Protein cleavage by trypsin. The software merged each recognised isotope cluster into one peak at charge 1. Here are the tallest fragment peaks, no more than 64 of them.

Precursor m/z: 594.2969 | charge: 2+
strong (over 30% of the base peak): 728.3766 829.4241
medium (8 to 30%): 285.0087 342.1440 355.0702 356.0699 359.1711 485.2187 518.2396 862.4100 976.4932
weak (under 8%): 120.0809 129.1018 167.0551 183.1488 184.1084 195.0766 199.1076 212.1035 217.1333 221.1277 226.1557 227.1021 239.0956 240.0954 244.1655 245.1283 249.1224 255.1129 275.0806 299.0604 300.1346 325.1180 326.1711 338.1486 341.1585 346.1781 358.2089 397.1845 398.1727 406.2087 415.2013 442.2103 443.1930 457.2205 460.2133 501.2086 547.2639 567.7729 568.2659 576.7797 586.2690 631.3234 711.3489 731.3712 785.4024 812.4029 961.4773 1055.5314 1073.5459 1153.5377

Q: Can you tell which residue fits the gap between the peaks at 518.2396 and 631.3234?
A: The spacing of 113.0838 matches leucine or isoleucine (L/I), whose residue mass is 113.0841.

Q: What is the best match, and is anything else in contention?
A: NPFTPIC(cam)NPK (99%)

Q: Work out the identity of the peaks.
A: 244.1655 [y2] | 358.2089 [y3] | 518.2396 [y4] | 631.3234 [y5] | 728.3766 [y6] | 829.4241 [y7] | 976.4932 [y8] | 1073.5459 [y9] | 212.1035 [b2] | 359.1711 [b3] | 129.1018 [y1-H2O] | 226.1557 [y2-H2O] | 501.2086 [y4-NH3] | 711.3489 [y6-NH3] | 812.4029 [y7-NH3] | 406.2087 [y7-H2O++] | 1055.5314 [y9-H2O] | 195.0766 [b2-NH3] | 341.1585 [b3-H2O] | 342.1440 [b3-NH3] | 442.2103 [b4-H2O] | 443.1930 [b4-NH3] | 184.1084 [a2] | 199.1076 [int. TP] | 217.1333 [int. PF-CO] | 221.1277 [int. FT-CO] | 245.1283 [int. PF] | 249.1224 [int. FT] | 275.0806 [int. C(cam)N] | 346.1781 [int. PFT] | 485.2187 [int. PIC(cam)N] | 120.0809 [immonium F]

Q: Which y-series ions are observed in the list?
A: y2, y3, y4, y5, y6, y7, y8 and y9.

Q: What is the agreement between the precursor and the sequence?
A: Since the calculated m/z is 594.2975, the error works out to -1.0 ppm.

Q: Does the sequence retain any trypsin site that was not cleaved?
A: No site was missed.

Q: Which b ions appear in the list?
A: b2 and b3.